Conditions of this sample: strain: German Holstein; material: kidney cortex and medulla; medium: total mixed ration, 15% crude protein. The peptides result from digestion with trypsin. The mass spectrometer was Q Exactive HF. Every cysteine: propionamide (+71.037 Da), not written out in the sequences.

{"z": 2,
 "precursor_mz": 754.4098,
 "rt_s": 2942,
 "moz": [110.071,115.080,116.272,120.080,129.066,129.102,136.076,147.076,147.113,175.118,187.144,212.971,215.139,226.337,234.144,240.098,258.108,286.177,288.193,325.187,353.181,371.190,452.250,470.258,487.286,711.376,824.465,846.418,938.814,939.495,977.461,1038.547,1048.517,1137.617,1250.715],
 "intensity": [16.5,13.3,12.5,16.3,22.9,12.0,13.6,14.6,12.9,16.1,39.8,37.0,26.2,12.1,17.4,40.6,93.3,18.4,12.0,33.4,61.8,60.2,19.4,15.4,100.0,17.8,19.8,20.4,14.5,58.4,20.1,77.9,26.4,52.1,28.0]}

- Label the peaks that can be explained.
  487.286 [y5], 258.108 [b2], 1038.547 [y10], 353.181 [b3-H2O], 371.190 [b3], 939.495 [y9], 1137.617 [y11], 240.098 [b2-H2O], 1250.715 [y12], 824.465 [y8], 452.250 [b4-H2O], 711.376 [y7], 234.144 [y2], 110.071 [imm. H], 470.258 [b4], 147.113 [y1], 129.102 [y1-H2O]

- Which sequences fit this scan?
  EQIVVDLSHPGVSK [99%]

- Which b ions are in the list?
  b2, b3 and b4.